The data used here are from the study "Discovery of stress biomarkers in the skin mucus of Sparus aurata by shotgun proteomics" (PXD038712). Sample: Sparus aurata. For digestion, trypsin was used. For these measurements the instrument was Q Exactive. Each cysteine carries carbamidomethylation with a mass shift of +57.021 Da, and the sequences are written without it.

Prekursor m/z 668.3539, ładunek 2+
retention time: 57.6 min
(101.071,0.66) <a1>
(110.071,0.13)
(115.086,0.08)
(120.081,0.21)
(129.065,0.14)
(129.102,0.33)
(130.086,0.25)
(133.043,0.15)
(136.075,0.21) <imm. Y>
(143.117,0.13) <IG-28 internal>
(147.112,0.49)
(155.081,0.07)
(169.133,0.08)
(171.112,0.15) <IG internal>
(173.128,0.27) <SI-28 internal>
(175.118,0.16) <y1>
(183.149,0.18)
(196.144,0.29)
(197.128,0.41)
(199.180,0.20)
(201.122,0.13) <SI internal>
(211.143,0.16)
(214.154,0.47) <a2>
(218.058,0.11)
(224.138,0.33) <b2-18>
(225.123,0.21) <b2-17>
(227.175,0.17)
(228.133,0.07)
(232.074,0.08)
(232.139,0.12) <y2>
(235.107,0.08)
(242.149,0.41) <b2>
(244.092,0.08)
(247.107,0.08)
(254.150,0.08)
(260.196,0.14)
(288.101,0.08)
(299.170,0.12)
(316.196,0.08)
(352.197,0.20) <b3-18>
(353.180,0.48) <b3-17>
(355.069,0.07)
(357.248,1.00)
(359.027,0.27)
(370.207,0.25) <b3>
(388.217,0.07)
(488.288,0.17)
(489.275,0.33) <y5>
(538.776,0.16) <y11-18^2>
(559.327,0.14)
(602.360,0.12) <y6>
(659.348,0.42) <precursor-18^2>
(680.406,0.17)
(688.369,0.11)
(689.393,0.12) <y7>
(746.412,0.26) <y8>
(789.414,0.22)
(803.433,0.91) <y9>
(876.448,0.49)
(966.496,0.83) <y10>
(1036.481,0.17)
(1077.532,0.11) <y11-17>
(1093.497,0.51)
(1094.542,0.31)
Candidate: QLQYGGSIGTVGR, firm, 99%
Modified residues: none
Formula: C57H94N18O19
Theoretical neutral mass: 1334.6943 Da
Precursor mass error: -0.8 ppm
Matched intensity: 48%
Protein: Toll interacting protein (TOLLIP, A0A671UBH9)
Organism: Sparus aurata
Measured neutral mass: 1334.693 Da
Likely interfering peptide: AGLGCSTEAMPIK/2 at m/z 667.82, with b2 (129.065); y1 (147.112); y2 (260.196); b4 (299.170); y3 (357.248); y4 (488.288); y5 (559.327); y6 (688.369); y7 (789.414); y8 (876.448); y9 (1036.481); y10 (1093.497)